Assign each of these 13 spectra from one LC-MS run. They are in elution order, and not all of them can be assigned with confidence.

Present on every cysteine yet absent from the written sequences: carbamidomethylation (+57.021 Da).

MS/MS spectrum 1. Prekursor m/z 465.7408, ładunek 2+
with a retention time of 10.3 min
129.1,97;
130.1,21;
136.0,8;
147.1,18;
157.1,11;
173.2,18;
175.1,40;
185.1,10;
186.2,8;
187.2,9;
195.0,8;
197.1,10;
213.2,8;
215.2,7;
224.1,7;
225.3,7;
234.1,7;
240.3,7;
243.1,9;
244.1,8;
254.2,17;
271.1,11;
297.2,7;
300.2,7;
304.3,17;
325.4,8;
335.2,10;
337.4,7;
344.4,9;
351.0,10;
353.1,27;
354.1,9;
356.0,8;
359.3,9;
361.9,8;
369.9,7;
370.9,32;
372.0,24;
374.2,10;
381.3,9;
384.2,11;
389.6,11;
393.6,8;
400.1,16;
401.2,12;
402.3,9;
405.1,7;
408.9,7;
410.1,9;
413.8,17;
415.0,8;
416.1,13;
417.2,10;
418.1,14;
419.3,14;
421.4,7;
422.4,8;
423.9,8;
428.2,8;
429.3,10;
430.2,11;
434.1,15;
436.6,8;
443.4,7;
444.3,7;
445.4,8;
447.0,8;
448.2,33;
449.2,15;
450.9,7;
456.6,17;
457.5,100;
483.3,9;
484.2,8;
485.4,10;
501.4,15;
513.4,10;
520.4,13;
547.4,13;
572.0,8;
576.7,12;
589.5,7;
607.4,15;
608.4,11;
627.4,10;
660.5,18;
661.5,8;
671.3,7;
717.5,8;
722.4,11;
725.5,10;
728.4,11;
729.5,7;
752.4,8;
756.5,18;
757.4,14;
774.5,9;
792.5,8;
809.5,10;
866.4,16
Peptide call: NRLENER [fairly high, 85%]
Fragment ions: y(1) (175.1); a(2) (243.1); b(2)-NH3 (254.2); b(2) (271.1); y(2) (304.3); b(3) (384.2); y(6)^2 (408.9); y(3) (418.1); b(4) (513.4); y(4) (547.4); b(5) (627.4); y(5) (660.5); y(5)+i (661.5); b(6) (756.5)

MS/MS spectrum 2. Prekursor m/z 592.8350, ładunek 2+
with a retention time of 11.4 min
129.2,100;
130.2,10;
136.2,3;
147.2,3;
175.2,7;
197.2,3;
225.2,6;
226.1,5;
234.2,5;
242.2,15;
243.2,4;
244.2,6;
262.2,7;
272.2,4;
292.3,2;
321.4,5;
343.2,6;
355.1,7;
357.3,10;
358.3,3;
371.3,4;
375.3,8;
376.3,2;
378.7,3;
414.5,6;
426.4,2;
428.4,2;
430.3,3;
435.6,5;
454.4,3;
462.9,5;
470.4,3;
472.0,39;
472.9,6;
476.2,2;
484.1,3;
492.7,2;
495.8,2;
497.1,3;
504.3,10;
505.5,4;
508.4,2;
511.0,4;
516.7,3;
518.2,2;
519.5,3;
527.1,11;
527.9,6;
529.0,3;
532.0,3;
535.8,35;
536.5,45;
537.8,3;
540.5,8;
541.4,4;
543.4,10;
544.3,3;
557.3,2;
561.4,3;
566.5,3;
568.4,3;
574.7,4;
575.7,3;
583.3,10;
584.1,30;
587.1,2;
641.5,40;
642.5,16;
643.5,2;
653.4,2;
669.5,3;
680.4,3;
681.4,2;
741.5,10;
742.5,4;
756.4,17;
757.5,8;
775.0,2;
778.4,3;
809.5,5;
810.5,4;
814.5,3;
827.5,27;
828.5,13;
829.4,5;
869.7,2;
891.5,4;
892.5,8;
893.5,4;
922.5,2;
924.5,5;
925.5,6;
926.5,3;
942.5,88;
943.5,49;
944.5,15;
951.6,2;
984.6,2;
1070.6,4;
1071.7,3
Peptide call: LSDKGTIVHSK [fairly high, 90%]
Fragment ions: y(1)-H2O (129.2); y(1) (147.2); y(2) (234.2); y(4) (470.4); y(10)^2 (536.5); y(5) (583.3); prec-H2O^2 (584.1); y(7) (741.5); y(7)+i (742.5); b(8) (814.5); y(8) (869.7); b(9) (951.6); y(9) (984.6)

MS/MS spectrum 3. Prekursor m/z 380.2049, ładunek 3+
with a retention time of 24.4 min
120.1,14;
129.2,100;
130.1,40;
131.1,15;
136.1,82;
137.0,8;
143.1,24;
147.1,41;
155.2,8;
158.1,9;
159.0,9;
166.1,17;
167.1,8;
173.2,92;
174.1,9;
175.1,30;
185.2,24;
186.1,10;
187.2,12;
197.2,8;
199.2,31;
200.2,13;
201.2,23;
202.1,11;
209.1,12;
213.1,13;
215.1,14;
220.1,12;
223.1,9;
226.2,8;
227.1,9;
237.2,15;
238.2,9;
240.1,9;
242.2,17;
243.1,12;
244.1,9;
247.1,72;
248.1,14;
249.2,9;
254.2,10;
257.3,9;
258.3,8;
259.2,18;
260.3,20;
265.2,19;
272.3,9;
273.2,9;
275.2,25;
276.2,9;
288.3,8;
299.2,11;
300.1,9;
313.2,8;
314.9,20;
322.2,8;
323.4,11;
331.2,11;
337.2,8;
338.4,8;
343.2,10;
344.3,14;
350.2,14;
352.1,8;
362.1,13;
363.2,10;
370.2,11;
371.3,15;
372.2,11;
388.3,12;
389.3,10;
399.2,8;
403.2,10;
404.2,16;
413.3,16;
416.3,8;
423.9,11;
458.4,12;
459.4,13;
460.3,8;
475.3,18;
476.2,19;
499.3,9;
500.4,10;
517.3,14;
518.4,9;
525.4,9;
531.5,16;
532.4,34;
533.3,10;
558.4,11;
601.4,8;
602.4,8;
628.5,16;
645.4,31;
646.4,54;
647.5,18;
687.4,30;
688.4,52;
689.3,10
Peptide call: EYSLEEIKK [fairly high, 95%]
Fragment ions: y(1)-H2O (129.2); imm(Y) (136.1); y(1) (147.1); y(4)^3 (173.2); b(4)^2 (247.1); y(2) (275.2); y(3) (388.3); y(7)^2 or b(7)-H2O^2 (423.9); y(4) (517.3); y(5) (646.4); y(5)+i (647.5)

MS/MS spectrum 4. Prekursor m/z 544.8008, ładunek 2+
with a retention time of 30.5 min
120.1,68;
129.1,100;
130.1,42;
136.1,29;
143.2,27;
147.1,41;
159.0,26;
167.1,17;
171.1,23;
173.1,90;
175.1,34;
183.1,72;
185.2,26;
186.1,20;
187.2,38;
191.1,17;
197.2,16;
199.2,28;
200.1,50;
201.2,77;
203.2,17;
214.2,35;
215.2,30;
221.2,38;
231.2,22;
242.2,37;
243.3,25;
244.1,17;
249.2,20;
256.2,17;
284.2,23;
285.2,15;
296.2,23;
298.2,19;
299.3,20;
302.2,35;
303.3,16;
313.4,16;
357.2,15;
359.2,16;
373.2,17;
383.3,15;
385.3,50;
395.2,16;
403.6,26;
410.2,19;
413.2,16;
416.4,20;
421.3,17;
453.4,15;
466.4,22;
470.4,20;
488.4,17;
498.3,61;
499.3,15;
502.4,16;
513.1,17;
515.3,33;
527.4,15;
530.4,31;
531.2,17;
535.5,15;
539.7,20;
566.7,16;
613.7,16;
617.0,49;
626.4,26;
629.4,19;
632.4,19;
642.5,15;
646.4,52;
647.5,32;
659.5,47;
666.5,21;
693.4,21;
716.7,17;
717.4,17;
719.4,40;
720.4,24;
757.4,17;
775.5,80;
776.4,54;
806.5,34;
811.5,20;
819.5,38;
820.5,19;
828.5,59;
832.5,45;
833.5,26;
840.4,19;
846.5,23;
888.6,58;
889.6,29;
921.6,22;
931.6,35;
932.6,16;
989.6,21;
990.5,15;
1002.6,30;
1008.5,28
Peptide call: VTIESAEAIR [high, 98%]
Fragment ions: a(2) (173.1); y(1) (175.1); b(2)-H2O (183.1); b(2) (201.2); b(3)-H2O (296.2); y(3) (359.2); y(4) (488.4); b(5) (530.4); y(6) (646.4); y(7) (775.5); y(8) (888.6); y(8)+i (889.6); y(9) (989.6); y(9)+i (990.5)

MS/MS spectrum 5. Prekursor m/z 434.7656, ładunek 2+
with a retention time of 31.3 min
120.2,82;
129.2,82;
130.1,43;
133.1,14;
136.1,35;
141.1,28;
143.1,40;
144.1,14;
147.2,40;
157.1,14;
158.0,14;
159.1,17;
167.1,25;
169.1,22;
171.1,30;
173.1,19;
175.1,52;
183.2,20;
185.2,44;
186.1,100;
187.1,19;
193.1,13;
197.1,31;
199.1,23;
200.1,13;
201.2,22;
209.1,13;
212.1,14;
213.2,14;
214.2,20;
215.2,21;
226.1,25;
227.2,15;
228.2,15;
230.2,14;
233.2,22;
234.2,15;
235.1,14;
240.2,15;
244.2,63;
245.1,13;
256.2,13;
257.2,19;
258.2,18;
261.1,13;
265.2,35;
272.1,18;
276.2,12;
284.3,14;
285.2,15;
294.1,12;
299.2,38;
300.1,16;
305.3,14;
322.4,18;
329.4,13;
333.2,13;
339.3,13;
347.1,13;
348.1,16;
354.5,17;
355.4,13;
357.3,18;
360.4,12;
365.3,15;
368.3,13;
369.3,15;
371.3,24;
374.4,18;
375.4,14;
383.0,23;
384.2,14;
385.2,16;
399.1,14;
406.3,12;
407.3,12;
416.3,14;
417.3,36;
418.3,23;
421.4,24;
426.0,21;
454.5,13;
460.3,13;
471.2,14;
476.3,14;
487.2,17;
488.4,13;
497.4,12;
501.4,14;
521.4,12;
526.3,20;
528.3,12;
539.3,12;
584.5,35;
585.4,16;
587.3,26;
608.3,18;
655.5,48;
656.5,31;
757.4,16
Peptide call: NVALNLPK [fairly high, 90%]
Fragment ions: y(1)-H2O (129.2); y(1) (147.2); a(2) (186.1); b(2)-NH3 (197.1); b(2) (214.2); y(2) (244.2); a(3) (257.2); b(3) (285.2); y(3) (357.3); prec-H2O^2 (426.0); y(5) (584.5); y(5)+i (585.4); y(6) (655.5)

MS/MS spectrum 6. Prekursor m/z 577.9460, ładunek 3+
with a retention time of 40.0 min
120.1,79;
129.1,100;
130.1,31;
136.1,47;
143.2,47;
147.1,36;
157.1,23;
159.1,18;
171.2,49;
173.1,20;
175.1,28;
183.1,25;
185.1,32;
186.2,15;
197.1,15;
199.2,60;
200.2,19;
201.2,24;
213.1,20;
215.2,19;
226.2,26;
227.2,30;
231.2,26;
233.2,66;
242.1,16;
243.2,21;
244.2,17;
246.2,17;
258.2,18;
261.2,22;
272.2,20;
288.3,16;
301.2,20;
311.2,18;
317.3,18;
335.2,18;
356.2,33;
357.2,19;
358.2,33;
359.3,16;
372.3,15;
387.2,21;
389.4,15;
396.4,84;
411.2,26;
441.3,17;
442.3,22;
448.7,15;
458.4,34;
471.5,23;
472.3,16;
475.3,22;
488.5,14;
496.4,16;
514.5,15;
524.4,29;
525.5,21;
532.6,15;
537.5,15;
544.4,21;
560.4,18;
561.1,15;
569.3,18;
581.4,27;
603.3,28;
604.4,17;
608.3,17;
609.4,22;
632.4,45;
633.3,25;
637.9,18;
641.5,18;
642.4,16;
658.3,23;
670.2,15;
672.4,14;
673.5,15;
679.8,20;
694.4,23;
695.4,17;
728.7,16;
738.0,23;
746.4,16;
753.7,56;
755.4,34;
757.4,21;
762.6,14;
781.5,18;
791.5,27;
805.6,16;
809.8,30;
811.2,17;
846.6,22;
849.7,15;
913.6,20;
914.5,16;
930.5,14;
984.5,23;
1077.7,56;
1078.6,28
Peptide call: IVGFPMM[Oxidation]GGSQYIGMK [low, 40%] / IVGFPM[Oxidation]MGGSQYIGMK [very low, 10%]
Fragment ions, taking the likeliest candidate: imm(F) (120.1); y(1)-H2O (129.1); imm(Y) (136.1); y(1) (147.1); a(2) (185.1); b(2) (213.1); a(3) (242.1); y(3) (335.2); y(8)^2 (442.3); y(10)^2 (544.4); y(12)^2 (658.3); y(15)^2 (809.8)

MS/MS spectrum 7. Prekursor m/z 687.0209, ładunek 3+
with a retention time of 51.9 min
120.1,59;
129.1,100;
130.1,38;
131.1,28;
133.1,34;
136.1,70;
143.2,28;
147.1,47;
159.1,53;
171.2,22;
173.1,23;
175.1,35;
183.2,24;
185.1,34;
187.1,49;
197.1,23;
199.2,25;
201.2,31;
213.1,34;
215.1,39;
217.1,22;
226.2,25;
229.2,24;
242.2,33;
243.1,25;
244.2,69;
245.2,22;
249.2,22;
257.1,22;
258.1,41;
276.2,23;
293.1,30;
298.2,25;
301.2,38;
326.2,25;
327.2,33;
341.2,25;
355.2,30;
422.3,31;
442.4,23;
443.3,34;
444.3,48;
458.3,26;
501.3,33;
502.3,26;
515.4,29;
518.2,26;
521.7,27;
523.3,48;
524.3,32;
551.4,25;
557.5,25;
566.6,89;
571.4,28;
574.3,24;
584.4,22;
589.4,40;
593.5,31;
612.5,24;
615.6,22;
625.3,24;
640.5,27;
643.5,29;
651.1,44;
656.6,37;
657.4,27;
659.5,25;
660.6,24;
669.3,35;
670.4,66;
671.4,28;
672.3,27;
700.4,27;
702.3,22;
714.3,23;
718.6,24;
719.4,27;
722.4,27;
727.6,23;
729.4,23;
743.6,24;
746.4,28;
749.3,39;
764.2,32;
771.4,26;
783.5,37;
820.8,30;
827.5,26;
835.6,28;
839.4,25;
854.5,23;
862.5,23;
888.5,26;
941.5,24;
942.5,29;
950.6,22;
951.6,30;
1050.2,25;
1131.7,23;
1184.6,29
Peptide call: GTCTLTIKDQSAIFTFQK [high, 99%]
Fragment ions: imm(F) (120.1); y(1)-H2O (129.1); y(1) (147.1); b(2) (159.1); y(2)-H2O (257.1); b(3)-H2O (301.2); y(3) (422.3); y(4) (523.3); y(5) (670.4); y(5)+i (671.4); a(7) (719.4); y(13)^2 (764.2); y(6) (783.5); y(14)^2 (820.8); y(7) (854.5); y(8) (941.5); y(10) (1184.6)

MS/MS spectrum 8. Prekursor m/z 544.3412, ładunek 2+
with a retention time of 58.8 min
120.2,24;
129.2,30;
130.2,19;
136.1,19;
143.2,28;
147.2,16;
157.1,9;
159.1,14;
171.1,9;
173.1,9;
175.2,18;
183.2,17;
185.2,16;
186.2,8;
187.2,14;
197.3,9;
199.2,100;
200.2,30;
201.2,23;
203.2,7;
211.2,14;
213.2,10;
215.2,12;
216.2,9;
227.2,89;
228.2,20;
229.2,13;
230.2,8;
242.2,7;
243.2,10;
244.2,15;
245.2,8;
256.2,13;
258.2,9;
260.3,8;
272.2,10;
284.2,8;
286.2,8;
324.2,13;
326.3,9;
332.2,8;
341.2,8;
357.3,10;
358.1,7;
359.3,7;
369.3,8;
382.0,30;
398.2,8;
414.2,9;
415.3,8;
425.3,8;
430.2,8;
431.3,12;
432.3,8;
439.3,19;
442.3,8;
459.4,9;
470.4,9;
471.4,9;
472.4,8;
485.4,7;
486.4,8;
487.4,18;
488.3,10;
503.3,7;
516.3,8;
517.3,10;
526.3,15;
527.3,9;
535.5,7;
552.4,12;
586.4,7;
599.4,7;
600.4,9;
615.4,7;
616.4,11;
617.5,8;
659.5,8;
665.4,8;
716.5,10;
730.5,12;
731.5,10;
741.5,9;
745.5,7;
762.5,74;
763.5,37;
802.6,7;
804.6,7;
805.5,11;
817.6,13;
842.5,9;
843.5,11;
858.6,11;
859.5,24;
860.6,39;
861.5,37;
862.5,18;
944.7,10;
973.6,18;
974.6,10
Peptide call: LLVPLLYEK [high, 98%]
Fragment ions: y(1)-H2O (129.2); imm(Y) (136.1); y(1) (147.2); a(2) (199.2); b(2) (227.2); y(2)-H2O (258.2); b(3) (326.3); y(6)^2 (382.0); y(7)^2 (431.3); y(3) (439.3); y(4) (552.4); y(5) (665.4); y(6)-NH3 (745.5); y(6) (762.5); y(6)+i (763.5); y(7)-H2O (843.5); y(7) (861.5); y(7)+i (862.5); y(8) (974.6)

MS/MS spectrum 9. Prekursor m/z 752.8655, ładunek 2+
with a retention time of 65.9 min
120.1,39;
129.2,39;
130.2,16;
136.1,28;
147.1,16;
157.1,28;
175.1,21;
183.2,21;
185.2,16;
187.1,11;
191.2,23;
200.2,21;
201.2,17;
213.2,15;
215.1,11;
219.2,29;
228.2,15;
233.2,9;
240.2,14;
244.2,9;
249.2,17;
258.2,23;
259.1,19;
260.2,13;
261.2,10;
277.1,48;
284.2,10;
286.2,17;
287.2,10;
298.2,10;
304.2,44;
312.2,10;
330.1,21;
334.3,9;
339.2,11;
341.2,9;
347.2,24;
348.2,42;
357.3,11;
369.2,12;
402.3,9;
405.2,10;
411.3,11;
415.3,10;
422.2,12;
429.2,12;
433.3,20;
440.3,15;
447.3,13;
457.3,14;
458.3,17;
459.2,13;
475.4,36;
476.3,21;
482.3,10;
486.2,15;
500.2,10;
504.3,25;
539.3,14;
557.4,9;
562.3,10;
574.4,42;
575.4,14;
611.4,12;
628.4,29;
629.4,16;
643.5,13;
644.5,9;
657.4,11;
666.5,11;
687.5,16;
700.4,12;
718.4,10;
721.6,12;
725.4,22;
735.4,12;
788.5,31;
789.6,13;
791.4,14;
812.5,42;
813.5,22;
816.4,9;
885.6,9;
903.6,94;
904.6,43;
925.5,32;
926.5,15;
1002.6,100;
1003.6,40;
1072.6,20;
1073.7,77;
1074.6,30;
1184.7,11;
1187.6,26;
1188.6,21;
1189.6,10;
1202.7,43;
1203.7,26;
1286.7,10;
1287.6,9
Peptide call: AFVDFLSYCINR [fairly high, 90%]
Fragment ions: imm(F) (120.1); imm(Y) (136.1); y(1)-H2O (157.1); y(1) (175.1); a(2) (191.2); b(2) (219.2); y(3) (402.3); a(4) (405.2); b(4)-H2O (415.3); b(4) (433.3); y(4) or b(5)-H2O (562.3); y(5) (725.4); y(6) (812.5); y(6)+i (813.5); y(7) (925.5); y(7)+i (926.5); y(8) (1072.6); y(9) (1187.6); y(9)+i (1188.6); y(10) (1286.7); y(10)+i (1287.6)

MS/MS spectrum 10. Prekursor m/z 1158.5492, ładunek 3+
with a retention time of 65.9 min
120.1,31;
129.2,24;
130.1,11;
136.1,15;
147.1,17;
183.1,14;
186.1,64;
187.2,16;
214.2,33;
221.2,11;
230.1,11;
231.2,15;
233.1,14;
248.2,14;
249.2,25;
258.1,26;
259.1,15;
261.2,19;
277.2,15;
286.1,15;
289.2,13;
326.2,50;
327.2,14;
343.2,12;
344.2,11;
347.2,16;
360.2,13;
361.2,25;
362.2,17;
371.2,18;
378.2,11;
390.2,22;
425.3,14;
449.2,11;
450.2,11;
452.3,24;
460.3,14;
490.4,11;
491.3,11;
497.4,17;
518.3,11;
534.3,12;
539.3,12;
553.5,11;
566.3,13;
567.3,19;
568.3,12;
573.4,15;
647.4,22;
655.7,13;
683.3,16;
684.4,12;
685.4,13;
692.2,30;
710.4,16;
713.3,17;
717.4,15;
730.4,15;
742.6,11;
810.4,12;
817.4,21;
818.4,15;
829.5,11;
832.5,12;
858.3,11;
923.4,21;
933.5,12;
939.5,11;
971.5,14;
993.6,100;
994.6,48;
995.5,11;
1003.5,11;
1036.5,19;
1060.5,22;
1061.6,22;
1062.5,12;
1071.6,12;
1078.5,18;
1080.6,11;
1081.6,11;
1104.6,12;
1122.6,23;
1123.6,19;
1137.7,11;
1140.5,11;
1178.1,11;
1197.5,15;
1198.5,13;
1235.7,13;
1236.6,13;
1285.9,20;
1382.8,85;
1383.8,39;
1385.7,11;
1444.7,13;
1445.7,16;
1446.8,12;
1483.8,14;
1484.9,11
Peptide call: no confident match

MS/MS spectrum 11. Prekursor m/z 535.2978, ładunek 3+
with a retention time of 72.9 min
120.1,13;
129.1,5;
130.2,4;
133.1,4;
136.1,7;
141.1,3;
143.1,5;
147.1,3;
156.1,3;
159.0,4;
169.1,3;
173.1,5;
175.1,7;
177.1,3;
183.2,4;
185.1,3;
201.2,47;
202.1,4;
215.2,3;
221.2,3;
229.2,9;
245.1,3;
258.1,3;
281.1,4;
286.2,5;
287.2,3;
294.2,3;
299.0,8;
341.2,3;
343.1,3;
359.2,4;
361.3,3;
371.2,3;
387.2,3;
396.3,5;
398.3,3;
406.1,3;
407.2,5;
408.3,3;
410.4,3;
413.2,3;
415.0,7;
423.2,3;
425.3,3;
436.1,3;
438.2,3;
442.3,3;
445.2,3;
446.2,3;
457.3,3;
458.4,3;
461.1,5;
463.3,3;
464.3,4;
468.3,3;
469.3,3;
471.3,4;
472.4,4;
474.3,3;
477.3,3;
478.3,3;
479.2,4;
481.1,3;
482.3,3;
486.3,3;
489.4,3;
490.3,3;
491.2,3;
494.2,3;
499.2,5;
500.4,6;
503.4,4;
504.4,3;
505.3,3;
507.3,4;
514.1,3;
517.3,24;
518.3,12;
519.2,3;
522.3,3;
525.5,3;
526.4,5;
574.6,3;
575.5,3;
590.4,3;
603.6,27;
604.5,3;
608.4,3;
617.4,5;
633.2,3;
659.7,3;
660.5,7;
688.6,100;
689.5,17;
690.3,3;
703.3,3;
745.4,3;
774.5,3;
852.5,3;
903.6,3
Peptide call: DIGLGDIEALLYRR [high, 99%]
Fragment ions: imm(Y) (136.1); y(1) (175.1); a(2) (201.2); b(2) (229.2); b(3) (286.2); y(8)^2 (517.3); y(10)^2 (603.6); y(12)^2 (688.6)

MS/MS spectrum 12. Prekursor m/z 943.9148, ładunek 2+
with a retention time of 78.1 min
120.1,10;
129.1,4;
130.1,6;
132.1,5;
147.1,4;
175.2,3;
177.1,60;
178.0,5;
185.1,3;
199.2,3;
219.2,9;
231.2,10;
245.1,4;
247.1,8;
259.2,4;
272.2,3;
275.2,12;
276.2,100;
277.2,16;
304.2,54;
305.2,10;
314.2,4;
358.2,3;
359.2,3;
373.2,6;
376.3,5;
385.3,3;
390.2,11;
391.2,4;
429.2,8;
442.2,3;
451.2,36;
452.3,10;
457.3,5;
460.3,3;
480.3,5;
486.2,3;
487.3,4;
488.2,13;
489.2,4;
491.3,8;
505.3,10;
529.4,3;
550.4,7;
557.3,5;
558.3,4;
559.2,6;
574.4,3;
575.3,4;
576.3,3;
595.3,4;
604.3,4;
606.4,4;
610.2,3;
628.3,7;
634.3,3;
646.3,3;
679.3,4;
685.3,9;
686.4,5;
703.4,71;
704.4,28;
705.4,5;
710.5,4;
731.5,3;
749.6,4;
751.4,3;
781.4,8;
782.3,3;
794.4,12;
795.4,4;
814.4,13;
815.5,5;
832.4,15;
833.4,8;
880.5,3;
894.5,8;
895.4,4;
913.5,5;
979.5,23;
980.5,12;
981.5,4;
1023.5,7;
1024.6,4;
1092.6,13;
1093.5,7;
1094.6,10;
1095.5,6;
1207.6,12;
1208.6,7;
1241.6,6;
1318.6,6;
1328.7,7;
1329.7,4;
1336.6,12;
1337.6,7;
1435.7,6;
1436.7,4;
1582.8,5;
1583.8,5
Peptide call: [Gln->pyro-Glu]-QFNDASFAEIADDASFR [fairly high, 90%]
Fragment ions: imm(F) (120.1); y(1) (175.2); a(2) (231.2); b(2) (259.2); y(2)-H2O (304.2); b(3) (373.2); a(4) (460.3); y(4) (480.3); b(4) (488.2); b(4)+i (489.2); b(5) (559.2); y(5) (595.3); b(6)-H2O (628.3); b(6) (646.3); y(6) (710.5); y(7) (781.4); y(7)+i (782.3); y(8) (894.5); y(8)+i (895.4); y(9) (1023.5); y(9)+i (1024.6); y(10) (1094.6); y(10)+i (1095.5); y(11) (1241.6); y(12) (1328.7); y(12)+i (1329.7)

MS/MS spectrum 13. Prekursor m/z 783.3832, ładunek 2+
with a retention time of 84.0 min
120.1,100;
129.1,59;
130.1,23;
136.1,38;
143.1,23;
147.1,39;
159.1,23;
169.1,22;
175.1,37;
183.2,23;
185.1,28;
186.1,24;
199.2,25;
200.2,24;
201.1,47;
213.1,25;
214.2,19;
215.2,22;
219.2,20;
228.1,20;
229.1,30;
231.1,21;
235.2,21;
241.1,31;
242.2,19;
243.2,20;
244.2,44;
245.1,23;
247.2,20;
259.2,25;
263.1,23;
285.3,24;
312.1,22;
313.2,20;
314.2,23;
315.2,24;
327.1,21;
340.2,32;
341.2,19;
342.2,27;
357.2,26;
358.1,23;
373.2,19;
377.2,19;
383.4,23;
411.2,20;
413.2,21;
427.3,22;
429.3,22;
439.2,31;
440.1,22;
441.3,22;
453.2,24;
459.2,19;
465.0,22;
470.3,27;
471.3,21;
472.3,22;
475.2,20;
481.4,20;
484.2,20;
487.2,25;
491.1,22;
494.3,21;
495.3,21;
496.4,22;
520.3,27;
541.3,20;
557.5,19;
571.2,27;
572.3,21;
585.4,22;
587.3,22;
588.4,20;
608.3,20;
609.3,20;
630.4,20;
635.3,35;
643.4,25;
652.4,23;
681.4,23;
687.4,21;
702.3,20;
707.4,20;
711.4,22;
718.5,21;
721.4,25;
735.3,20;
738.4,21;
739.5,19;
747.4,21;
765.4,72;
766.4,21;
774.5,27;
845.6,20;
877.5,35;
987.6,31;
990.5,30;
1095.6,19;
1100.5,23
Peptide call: no peptide assigned

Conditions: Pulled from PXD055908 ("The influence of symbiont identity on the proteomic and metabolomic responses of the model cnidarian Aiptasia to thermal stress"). In terms of species, the sample is from Exaiptasia diaphana. Experimental condition: material: host tissue fraction (symbionts removed). Peptides were produced with trypsin as the protease. Instrument: Orbitrap Fusion Lumos, HCD. The fragment scans are low resolution (about ±0.5 m/z).